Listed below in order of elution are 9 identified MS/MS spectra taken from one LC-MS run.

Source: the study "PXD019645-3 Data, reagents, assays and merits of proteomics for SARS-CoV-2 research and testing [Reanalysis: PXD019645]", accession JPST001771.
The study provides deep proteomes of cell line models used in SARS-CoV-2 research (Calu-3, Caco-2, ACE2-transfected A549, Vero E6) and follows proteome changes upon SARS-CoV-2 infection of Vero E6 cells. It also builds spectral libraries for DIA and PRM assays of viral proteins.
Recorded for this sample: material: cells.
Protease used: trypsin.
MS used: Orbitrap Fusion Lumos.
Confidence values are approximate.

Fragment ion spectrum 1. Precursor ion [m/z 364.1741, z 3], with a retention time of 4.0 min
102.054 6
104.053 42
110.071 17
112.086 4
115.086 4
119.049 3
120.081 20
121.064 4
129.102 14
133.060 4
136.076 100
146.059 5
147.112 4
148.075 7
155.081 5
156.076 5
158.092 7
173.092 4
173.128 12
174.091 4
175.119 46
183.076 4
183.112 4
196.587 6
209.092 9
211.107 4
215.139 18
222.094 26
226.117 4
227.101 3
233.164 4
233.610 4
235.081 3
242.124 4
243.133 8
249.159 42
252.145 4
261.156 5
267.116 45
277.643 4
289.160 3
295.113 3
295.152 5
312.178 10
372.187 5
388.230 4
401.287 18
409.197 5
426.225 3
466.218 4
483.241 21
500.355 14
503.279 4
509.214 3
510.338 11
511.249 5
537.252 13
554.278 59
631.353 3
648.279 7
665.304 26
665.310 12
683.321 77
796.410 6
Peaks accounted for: 175.119 y(1), 312.178 y(2), 426.225 y(3), 483.241 y(4), 242.124 y(4)(2+), 554.278 y(5), 277.643 y(5)(2+), 683.321 y(6), 796.410 y(7), 295.113 b(2), 665.304 b(6), 158.092 y(1)-NH3, 295.152 y(2)-NH3, 409.197 y(3)-NH3, 466.218 y(4)-NH3, 233.610 y(4)-NH3(2+), 537.252 y(5)-NH3, 665.310 y(6)-H2O, 267.116 a(2), 215.139 internal IE-CO, 243.133 internal IE, 102.054 immonium E, 104.053 immonium M, 110.071 immonium H, 112.086 immonium R-NH3, 136.076 immonium Y
Call: MYIEAGNHR
Conf.: 99%

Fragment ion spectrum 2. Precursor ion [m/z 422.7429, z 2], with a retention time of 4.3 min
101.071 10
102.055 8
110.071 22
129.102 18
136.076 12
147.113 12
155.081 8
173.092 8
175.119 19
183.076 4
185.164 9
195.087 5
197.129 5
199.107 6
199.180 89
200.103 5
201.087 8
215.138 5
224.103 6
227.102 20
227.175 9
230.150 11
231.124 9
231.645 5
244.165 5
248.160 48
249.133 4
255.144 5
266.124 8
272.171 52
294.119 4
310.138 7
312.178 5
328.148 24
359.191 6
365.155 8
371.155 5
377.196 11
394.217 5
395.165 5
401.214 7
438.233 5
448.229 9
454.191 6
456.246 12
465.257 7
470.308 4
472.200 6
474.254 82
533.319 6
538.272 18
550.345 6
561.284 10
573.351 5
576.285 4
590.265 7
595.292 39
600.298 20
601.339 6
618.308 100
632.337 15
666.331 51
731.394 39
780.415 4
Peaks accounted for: 147.113 y(1), 248.160 y(2), 474.254 y(4), 561.284 y(5), 618.308 y(6), 731.394 y(7), 227.175 b(2), 129.102 y(1)-H2O, 230.150 y(2)-H2O, 359.191 y(3)-H2O, 456.246 y(4)-H2O, 600.298 y(6)-H2O, 199.180 a(2), 199.107 internal PE-CO, 227.102 internal PE, 310.138 internal PET-H2O, 328.148 internal PET, 371.155 internal GSPE, 102.055 immonium E
Call: IIGSPETK
Conf.: 99%

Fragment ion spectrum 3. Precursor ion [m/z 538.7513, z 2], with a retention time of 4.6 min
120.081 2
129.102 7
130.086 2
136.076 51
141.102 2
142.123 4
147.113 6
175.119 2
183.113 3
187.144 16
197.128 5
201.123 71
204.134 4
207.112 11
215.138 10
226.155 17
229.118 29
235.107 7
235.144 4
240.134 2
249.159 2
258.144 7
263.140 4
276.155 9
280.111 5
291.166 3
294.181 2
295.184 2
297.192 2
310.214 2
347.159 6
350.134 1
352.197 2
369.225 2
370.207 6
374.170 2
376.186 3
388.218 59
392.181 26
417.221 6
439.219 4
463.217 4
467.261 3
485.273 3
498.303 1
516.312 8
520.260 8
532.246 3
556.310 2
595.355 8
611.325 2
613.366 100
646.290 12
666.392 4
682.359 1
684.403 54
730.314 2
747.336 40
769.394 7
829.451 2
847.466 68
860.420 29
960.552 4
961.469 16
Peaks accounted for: 175.119 y(1), 369.225 y(3), 611.325 y(5), 682.359 y(6), 769.394 y(7), 352.197 y(3)-NH3, 280.111 a(2), 120.081 immonium F
Call: C[Carbamidomethyl]FSAQNPPR
Conf.: 90%
Likely co-fragmented peptide: DLYAPKPSGK/2 at m/z 538.29, with 147.113 y(1), 204.134 y(2), 229.118 b(2), 291.166 y(3), 388.218 y(4), 392.181 b(3), 463.217 b(4), 516.312 y(5), 613.366 y(6), 684.403 y(7), 847.466 y(8), 960.552 y(9)

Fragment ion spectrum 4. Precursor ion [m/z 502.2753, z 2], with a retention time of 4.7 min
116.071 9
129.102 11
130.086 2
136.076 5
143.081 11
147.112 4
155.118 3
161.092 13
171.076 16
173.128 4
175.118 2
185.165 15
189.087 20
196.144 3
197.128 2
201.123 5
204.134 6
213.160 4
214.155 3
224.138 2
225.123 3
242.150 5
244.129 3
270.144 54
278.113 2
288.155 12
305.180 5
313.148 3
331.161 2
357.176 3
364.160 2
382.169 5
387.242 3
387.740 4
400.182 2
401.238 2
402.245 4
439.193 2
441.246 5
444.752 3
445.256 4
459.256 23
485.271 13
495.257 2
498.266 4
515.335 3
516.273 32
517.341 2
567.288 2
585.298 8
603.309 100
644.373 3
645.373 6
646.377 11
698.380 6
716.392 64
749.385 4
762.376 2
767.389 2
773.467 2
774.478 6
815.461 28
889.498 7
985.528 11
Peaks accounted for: 147.112 y(1), 204.134 y(2), 305.180 y(3), 459.256 y(5), 516.273 y(6), 603.309 y(7), 716.392 y(8), 815.461 y(9), 189.087 b(2), 288.155 b(3), 401.238 b(4), 129.102 y(1)-H2O, 130.086 y(1)-NH3, 441.246 y(5)-H2O, 498.266 y(6)-H2O, 585.298 y(7)-H2O, 698.380 y(8)-H2O, 171.076 b(2)-H2O, 270.144 b(3)-H2O, 161.092 a(2), 173.128 internal TV-CO, 185.165 internal VI-CO, 201.123 internal TV, 213.160 internal VI, 313.148 internal GPGT
Call: STVISGPGTGK
Conf.: 99%

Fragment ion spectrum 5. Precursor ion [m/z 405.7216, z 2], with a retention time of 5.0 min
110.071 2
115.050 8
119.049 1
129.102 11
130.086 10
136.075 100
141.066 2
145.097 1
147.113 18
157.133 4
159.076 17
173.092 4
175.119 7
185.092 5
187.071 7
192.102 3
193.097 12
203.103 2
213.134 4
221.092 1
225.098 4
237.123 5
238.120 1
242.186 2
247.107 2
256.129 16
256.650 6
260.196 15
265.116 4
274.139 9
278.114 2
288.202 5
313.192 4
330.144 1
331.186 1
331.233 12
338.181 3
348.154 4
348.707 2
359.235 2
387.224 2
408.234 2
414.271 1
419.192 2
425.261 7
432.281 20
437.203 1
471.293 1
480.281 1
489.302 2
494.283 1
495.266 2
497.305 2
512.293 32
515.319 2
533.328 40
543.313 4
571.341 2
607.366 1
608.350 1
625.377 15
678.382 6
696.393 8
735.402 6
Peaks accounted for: 147.113 y(1), 260.196 y(2), 331.233 y(3), 432.281 y(4), 533.328 y(5), 696.393 y(6), 115.050 b(2), 278.114 b(3), 129.102 y(1)-H2O, 130.086 y(1)-NH3, 242.186 y(2)-H2O, 414.271 y(4)-H2O, 515.319 y(5)-H2O, 678.382 y(6)-H2O, 735.402 y(7)-H2O, 145.097 internal TA-CO, 173.092 internal TA, 185.092 internal TT-H2O, 193.097 internal GY-CO, 203.103 internal TT, 221.092 internal GY, 237.123 internal YT-CO, 247.107 internal YT-H2O, 256.129 internal TTA-H2O, 265.116 internal YT, 274.139 internal TTA, 387.224 internal TTAL, 437.203 internal YTTA, 136.075 immonium Y
Call: GGYTTALK
Conf.: 99%

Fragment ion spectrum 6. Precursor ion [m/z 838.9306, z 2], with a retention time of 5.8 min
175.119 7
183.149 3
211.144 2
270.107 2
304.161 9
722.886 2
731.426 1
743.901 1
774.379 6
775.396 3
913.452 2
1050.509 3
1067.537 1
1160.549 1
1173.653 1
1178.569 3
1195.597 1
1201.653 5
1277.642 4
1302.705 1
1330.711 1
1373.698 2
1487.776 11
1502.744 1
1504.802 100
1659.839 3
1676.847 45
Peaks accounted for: 175.119 y(1), 304.161 y(2), 774.379 y(6), 1067.537 y(8), 1195.597 y(9), 1504.802 y(12), 270.107 b(3), 1373.698 b(12), 1502.744 b(13), 913.452 y(7)-NH3, 1050.509 y(8)-NH3, 1178.569 y(9)-NH3, 1277.642 y(10)-NH3, 1487.776 y(12)-NH3, 743.901 y(12)-H2O(2+), 1676.847 p, 183.149 internal PI-CO, 211.144 internal PI, 731.426 internal PIVQHR
Call: GDPIVQHRPMLEER
Conf.: 99%

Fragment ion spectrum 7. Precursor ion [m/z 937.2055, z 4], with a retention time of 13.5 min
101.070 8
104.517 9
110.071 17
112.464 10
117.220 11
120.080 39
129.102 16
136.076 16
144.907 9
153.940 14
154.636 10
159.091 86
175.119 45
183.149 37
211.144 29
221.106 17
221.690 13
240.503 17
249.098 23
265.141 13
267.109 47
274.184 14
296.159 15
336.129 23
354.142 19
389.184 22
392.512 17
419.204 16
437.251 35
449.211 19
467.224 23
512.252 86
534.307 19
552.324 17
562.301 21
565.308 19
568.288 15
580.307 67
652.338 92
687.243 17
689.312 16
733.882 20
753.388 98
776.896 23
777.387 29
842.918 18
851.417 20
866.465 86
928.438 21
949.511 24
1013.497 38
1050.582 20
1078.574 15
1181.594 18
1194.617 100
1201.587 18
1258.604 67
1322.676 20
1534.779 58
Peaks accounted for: 175.119 y(1), 274.184 y(2), 437.251 y(3), 565.308 y(4), 652.338 y(5), 753.388 y(6), 866.465 y(7), 1013.497 y(8), 1201.587 y(10), 1258.604 y(11), 267.109 b(2), 354.142 b(3), 467.224 b(4), 580.307 b(5), 851.417 b(16)(2+), 949.511 y(8)-CH4SO, 249.098 b(2)-H2O, 336.129 b(3)-H2O, 449.211 b(4)-H2O, 562.301 b(5)-H2O, 1078.574 b(9)-H2O, 568.288 b(10)-H2O(2+), 776.896 b(15)-H2O(2+), 777.387 b(15)-NH3(2+), 183.149 internal PL-CO, 211.144 internal PL, 389.184 internal PYQ, 512.252 internal PLWD, 101.070 immonium Q, 110.071 immonium H, 120.080 immonium F, 136.076 immonium Y, 159.091 immonium W
Call: EHSLIKPYQGVGSSSMPLWDFQGSTM[Oxidation]LTSQYVR
Conf.: 90%

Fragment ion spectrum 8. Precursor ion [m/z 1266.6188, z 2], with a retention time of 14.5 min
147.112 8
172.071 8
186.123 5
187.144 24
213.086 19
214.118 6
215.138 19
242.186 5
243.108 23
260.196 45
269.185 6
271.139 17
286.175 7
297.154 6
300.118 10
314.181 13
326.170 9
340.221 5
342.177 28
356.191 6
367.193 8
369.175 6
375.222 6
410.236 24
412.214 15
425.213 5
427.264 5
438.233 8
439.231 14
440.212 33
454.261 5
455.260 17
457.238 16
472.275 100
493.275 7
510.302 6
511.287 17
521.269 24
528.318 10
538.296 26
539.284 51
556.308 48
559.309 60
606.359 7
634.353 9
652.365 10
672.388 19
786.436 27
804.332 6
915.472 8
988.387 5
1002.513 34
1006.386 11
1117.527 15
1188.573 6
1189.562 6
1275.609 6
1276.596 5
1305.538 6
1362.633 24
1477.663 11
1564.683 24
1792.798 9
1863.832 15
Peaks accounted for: 147.112 y(1), 260.196 y(2), 375.222 y(3), 472.275 y(4), 559.309 y(5), 672.388 y(6), 786.436 y(7), 915.472 y(8), 1002.513 y(9), 1117.527 y(10), 1188.573 y(11), 1275.609 y(12), 1362.633 y(13), 1477.663 y(14), 1564.683 y(15), 1792.798 y(17), 1863.832 y(18), 215.138 b(2), 286.175 b(3), 457.238 b(5), 556.308 b(6), 242.186 y(2)-H2O, 454.261 y(4)-H2O, 439.231 b(5)-H2O, 440.212 b(5)-NH3, 538.296 b(6)-H2O, 539.284 b(6)-NH3, 652.365 b(7)-NH3, 187.144 a(2), 172.071 internal GN, 186.123 internal NV-CO, 213.086 internal PD, 214.118 internal NV, 243.108 internal AGN, 271.139 internal GNV, 300.118 internal SPD, 326.170 internal PDI, 342.177 internal AGNV, 356.191 internal LAGN
Call: TLAGNVIADLSDSSADSENLSPDIK
Conf.: 99%

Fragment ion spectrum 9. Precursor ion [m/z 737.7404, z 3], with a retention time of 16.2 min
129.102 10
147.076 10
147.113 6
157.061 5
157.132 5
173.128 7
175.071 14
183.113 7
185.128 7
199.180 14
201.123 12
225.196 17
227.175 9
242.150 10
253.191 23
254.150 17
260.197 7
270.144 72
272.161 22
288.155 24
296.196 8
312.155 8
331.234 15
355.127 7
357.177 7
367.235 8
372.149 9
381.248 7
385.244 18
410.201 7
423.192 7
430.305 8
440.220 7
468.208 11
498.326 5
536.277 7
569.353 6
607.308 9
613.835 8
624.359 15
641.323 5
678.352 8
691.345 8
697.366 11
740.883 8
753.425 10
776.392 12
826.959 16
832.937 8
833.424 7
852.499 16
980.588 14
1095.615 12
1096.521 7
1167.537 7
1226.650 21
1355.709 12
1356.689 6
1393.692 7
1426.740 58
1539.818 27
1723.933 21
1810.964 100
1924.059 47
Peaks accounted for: 147.113 y(1), 260.197 y(2), 331.234 y(3), 430.305 y(4), 753.425 y(7), 852.499 y(8), 980.588 y(9), 1095.615 y(10), 1226.650 y(11), 613.835 y(11)(2+), 1355.709 y(12), 678.352 y(12)(2+), 1426.740 y(13), 1539.818 y(14), 826.959 y(15)(2+), 1723.933 y(16), 1810.964 y(17), 1924.059 y(18), 175.071 b(2), 288.155 b(3), 129.102 y(1)-H2O, 157.061 b(2)-H2O, 270.144 b(3)-H2O, 147.076 a(2), 157.132 internal AL-CO, 173.128 internal SL-CO, 183.113 internal SL-H2O, 185.128 internal AL, 199.180 internal LL-CO, 201.123 internal SL, 227.175 internal LL, 254.150 internal LSA-H2O, 272.161 internal LSA, 385.244 internal LLSA
Call: SSLLSALLAEMDKVEGHVAIK
Conf.: 99%